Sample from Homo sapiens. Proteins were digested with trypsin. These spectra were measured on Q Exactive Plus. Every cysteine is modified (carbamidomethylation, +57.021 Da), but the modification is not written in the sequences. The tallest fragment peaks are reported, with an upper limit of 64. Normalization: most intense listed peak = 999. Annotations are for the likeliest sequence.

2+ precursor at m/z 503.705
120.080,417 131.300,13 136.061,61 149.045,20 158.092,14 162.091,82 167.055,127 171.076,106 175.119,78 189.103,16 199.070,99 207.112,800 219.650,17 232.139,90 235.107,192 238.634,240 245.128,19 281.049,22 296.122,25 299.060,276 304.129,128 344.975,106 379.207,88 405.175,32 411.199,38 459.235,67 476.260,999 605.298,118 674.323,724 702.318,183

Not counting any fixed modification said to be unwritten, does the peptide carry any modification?
Yes - phosphorylation on S3.

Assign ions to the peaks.
y1 175.119; y2 232.139; y3 379.207; y4 476.260; y4^2 238.634; y5 605.298; b2 235.107; y1-17 158.092; y4-17 459.235; y6-98 674.323; y7-98^2 411.199; b3-98 304.129; a2 207.112; internal PF 245.128; F immonium 120.080

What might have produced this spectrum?
SFS(ph)EPFGR - 0.99

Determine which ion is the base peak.
At m/z 476.260: y4, corresponding to the last 4 residues (PFGR), charge 1+.

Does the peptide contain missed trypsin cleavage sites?
None.

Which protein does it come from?
Myeloid leukemia factor 1 (MLF1, P58340), residues 32 to 39.